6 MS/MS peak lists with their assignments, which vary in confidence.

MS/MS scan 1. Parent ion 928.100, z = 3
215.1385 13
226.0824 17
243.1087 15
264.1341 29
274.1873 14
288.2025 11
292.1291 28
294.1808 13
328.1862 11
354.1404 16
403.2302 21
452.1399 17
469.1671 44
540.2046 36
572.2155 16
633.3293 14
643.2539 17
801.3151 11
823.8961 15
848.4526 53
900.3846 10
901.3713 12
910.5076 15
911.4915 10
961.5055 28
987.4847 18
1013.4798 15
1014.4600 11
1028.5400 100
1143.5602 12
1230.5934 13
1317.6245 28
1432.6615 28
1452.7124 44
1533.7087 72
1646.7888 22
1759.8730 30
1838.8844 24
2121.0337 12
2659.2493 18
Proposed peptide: QNQDAFDVIITDSSDPM[Oxidation]GHAESLFK isolated at M+1
Confidence: 50%
Other candidates: QNQDAFDVIITDSSDP[Oxidation]MGHAESLFK isolated at M+1 10%; anything else 40%
Fragment annotation, taking the likeliest candidate:
215.1385 13 none
226.0824 17 b(2)-17
243.1087 15 b(2)
264.1341 29 none
274.1873 14 none
288.2025 11 none
292.1291 28 none
294.1808 13 y(2)
328.1862 11 internal-DVI
354.1404 16 b(3)-17
403.2302 21 none
452.1399 17 none
469.1671 44 b(4)-17
540.2046 36 b(5)-17
572.2155 16 none
633.3293 14 none
643.2539 17 none
801.3151 11 b(7)-18
823.8961 15 none
848.4526 53 none
900.3846 10 b(8)-18
901.3713 12 b(8)-17
910.5076 15 none
911.4915 10 none
961.5055 28 none
987.4847 18 none
1013.4798 15 b(9)-18
1014.4600 11 b(9)-17
1028.5400 100 none
1143.5602 12 none
1230.5934 13 none
1317.6245 28 none
1432.6615 28 none
1452.7124 44 none
1533.7087 72 none
1646.7888 22 none
1759.8730 30 none
1838.8844 24 none
2121.0337 12 none
2659.2493 18 none

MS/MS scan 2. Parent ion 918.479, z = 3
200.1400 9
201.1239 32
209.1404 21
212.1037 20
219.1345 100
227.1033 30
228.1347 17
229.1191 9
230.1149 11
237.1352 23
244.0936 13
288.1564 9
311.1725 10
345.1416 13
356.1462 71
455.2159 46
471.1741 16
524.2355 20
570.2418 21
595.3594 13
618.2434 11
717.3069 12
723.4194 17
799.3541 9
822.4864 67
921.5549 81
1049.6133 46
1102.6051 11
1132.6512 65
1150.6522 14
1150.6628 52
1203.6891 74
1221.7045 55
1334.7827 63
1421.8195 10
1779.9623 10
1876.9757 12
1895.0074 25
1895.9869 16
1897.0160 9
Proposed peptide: RPLIDQVVQTALSETQDPEEVSVTV
Confidence: 99%
Other candidates: nothing close
Mods: none; Intensity explained: 87%; Bonds covered: 12 of 24; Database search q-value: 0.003; Peptide ends: one end was not made by the enzyme
Fragment annotation:
200.1400 9 internal-QV-28
201.1239 32 y(2)-18
209.1404 21 none
212.1037 20 internal-QT-18
219.1345 100 y(2)
227.1033 30 internal-PE
228.1347 17 internal-QV
229.1191 9 internal-ID
230.1149 11 internal-QT
237.1352 23 b(2)-17
244.0936 13 internal-DQ
288.1564 9 internal-SVT
311.1725 10 none
345.1416 13 internal-TQD
356.1462 71 internal-PEE
455.2159 46 internal-PEEV
471.1741 16 internal-DPEE
524.2355 20 none
570.2418 21 none
595.3594 13 b(5)
618.2434 11 none
717.3069 12 none
723.4194 17 b(6)
799.3541 9 none
822.4864 67 b(7)
921.5549 81 b(8)
1049.6133 46 b(9)
1102.6051 11 none
1132.6512 65 b(10)-18
1150.6522 14 none
1150.6628 52 b(10)
1203.6891 74 b(11)-18
1221.7045 55 b(11)
1334.7827 63 b(12)
1421.8195 10 b(13)
1779.9623 10 b(16)
1876.9757 12 b(17)-18
1895.0074 25 b(17)
1895.9869 16 none
1897.0160 9 none

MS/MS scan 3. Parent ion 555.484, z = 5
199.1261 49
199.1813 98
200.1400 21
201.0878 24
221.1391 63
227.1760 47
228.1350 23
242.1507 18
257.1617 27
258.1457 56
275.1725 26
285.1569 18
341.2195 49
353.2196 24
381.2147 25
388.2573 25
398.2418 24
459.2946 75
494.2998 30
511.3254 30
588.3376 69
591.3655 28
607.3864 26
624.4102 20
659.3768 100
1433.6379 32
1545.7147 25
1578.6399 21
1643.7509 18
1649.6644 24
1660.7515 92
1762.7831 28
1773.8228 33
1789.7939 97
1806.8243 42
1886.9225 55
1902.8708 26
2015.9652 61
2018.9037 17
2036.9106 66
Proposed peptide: LLNLGLITESQAHTLEDEVAEALQK, carrying a calcium ion in place of two protons (+37.947 Da) at an undetermined site
Confidence: 90%
Other candidates: nothing close
Fragment annotation:
199.1261 49 none
199.1813 98 a(2)
200.1400 21 internal-LN-28
201.0878 24 internal-AE
221.1391 63 none
227.1760 47 b(2)
228.1350 23 internal-LN
242.1507 18 internal-LQ
257.1617 27 y(2)-18
258.1457 56 y(2)-17
275.1725 26 y(2)
285.1569 18 internal-NLG
341.2195 49 b(3)
353.2196 24 none
381.2147 25 none
388.2573 25 y(3)
398.2418 24 internal-LNLG
459.2946 75 y(4)
494.2998 30 b(5)-17
511.3254 30 b(5)
588.3376 69 y(5)
591.3655 28 none
607.3864 26 b(6)-17
624.4102 20 b(6)
659.3768 100 y(6)
1433.6379 32 none
1545.7147 25 none
1578.6399 21 none
1643.7509 18 none
1649.6644 24 none
1660.7515 92 none
1762.7831 28 none
1773.8228 33 none
1789.7939 97 y(16)-17
1806.8243 42 y(16)
1886.9225 55 b(17)
1902.8708 26 none
2015.9652 61 b(18)
2018.9037 17 y(18)-18
2036.9106 66 y(18)

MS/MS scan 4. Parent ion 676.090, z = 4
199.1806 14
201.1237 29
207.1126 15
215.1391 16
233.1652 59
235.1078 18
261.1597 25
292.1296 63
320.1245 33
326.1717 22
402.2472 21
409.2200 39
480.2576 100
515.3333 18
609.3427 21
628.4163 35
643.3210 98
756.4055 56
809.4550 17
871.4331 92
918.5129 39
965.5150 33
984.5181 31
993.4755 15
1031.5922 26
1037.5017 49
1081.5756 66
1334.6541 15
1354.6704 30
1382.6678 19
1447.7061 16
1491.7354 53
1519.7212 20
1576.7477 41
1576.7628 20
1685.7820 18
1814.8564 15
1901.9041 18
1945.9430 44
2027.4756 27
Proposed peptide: LFATLLPQDPTFHTPLDLYAYAR and a calcium ion in place of two protons (+37.947 Da), position not fixed by the fragments
Confidence: 90%
Other candidates: nothing close
Fragment annotation:
199.1806 14 none
201.1237 29 none
207.1126 15 internal-YA-28
215.1391 16 internal-TL
233.1652 59 a(2)
235.1078 18 internal-YA
261.1597 25 b(2)
292.1296 63 none
320.1245 33 none
326.1717 22 internal-PLD
402.2472 21 none
409.2200 39 y(3)
480.2576 100 y(4)
515.3333 18 none
609.3427 21 none
628.4163 35 none
643.3210 98 y(5)
756.4055 56 y(6)
809.4550 17 none
871.4331 92 y(7)
918.5129 39 none
965.5150 33 none
984.5181 31 y(8)
993.4755 15 none
1031.5922 26 none
1037.5017 49 b(9)
1081.5756 66 y(9)
1334.6541 15 none
1354.6704 30 a(12)
1382.6678 19 b(12)
1447.7061 16 none
1491.7354 53 a(13)
1519.7212 20 b(13)
1576.7477 41 none
1576.7628 20 none
1685.7820 18 none
1814.8564 15 none
1901.9041 18 none
1945.9430 44 b(17)
2027.4756 27 none

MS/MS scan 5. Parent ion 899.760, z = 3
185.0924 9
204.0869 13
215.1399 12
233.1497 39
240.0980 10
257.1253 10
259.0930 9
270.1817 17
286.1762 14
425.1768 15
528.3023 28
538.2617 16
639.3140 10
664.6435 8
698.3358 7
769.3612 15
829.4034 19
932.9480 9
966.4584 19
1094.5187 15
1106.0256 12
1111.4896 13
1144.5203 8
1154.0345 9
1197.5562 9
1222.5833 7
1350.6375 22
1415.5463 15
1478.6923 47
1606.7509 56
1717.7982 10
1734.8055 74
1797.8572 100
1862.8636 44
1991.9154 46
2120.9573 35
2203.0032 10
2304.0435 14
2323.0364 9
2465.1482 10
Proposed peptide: RAAC[Carbamidomethyl]EQLHQQQQQQQEETTAATL
Confidence: 99%
Other candidates: nothing close
Mods: carbamidomethylation on C4; Intensity explained: 62%; Bonds covered: 15 of 22; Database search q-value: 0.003; Peptide ends: one end was not made by the enzyme
Fragment annotation:
185.0924 9 none
204.0869 13 none
215.1399 12 y(2)-18
233.1497 39 y(2)
240.0980 10 none
257.1253 10 internal-QQ
259.0930 9 internal-EE
270.1817 17 none
286.1762 14 y(3)-18
425.1768 15 none
528.3023 28 none
538.2617 16 none
639.3140 10 none
664.6435 8 none
698.3358 7 none
769.3612 15 none
829.4034 19 b(7)
932.9480 9 none
966.4584 19 b(8)
1094.5187 15 b(9)
1106.0256 12 none
1111.4896 13 b(18)^2
1144.5203 8 none
1154.0345 9 none
1197.5562 9 b(20)^2
1222.5833 7 b(10)
1350.6375 22 b(11)
1415.5463 15 none
1478.6923 47 b(12)
1606.7509 56 b(13)
1717.7982 10 b(14)-17
1734.8055 74 b(14)
1797.8572 100 none
1862.8636 44 b(15)
1991.9154 46 b(16)
2120.9573 35 b(17)
2203.0032 10 none
2304.0435 14 none
2323.0364 9 b(19)
2465.1482 10 b(21)

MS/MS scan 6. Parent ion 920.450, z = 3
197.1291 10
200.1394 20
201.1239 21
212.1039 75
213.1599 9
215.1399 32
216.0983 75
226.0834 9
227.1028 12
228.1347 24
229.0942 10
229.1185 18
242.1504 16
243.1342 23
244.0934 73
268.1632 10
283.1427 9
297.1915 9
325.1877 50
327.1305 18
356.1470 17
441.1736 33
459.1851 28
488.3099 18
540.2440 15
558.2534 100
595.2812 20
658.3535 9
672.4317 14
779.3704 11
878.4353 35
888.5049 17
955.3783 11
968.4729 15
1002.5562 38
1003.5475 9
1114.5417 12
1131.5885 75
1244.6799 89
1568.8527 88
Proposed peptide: [Carbamidomethyl]-DATNVGDEGGFAPNILENSEALELVK
Confidence: 40%
Other candidates: anything else 60%
Fragment annotation:
197.1291 10 none
200.1394 20 internal-NI-28
201.1239 21 none
212.1039 75 internal-PN
213.1599 9 internal-LV
215.1399 32 internal-LE-28
216.0983 75 a(2)
226.0834 9 b(2)-18
227.1028 12 none
228.1347 24 internal-NI
229.0942 10 none
229.1185 18 none
242.1504 16 none
243.1342 23 internal-LE
244.0934 73 b(2)
268.1632 10 none
283.1427 9 internal-APN
297.1915 9 none
325.1877 50 internal-PNI
327.1305 18 b(3)-18
356.1470 17 none
441.1736 33 b(4)-18
459.1851 28 b(4)
488.3099 18 y(4)
540.2440 15 b(5)-18
558.2534 100 b(5)
595.2812 20 none
658.3535 9 none
672.4317 14 y(6)
779.3704 11 none
878.4353 35 none
888.5049 17 y(8)
955.3783 11 b(10)-18
968.4729 15 none
1002.5562 38 y(9)
1003.5475 9 none
1114.5417 12 none
1131.5885 75 y(10)
1244.6799 89 y(11)
1568.8527 88 y(14)

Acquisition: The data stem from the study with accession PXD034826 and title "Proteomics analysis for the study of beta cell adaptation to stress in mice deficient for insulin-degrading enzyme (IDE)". Source organism: Mus musculus. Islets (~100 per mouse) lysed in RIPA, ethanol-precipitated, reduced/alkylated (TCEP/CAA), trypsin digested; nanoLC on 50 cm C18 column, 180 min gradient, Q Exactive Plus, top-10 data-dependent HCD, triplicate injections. The digest was prepared with trypsin. Where isotope peaks gave a fragment's charge, it was converted to its singly charged m/z.